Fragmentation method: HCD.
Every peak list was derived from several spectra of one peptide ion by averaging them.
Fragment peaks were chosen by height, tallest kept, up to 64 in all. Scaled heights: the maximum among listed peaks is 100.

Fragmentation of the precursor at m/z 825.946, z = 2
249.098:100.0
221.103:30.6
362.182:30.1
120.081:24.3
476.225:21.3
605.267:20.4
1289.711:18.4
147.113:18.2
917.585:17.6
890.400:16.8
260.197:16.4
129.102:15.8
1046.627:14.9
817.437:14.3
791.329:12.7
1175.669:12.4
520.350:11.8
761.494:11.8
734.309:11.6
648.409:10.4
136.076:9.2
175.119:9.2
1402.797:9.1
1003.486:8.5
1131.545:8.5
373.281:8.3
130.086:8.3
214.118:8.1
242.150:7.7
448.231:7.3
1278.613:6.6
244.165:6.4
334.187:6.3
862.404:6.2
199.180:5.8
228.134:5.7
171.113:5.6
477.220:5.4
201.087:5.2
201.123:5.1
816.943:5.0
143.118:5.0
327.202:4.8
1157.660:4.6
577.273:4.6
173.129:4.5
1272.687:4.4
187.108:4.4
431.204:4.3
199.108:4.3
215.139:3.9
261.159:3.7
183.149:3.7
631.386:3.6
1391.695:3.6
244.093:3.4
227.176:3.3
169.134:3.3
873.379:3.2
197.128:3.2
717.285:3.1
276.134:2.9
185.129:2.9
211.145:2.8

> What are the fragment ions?
120.081 (immonium F); 129.102 (y1-H2O); 130.086 (y1-NH3); 147.113 (y1); 199.180 (LL-CO internal); 221.103 (a2); 227.176 (LL internal); 228.134 (LN internal); 242.150 (IQ internal); 244.093 (NE internal); 249.098 (b2); 260.197 (y2); 261.159 (FL internal); 276.134 (QF internal); 334.187 (a3); 362.182 (b3); 373.281 (y3); 448.231 (a4); 476.225 (b4); 520.350 (y4); 577.273 (a5); 605.267 (b5); 631.386 (y5-NH3); 648.409 (y5); 717.285 (b6-NH3); 734.309 (b6); 761.494 (y6); 791.329 (b7); 816.943 (precursor-H2O 2+); 817.437 (precursor-NH3 2+); 862.404 (a8); 873.379 (b8-NH3); 890.400 (b8); 917.585 (y8); 1003.486 (b9); 1046.627 (y9); 1131.545 (b10); 1157.660 (y10-H2O); 1175.669 (y10); 1272.687 (y11-NH3); 1278.613 (b11); 1289.711 (y11); 1391.695 (b12); 1402.797 (y12)

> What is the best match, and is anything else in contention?
Q(-17.03)HLNEEGVIQFLLK
Conf.: near certain

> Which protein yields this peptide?
Esterase YbfF (ybfF, P75736), residues 151 to 164.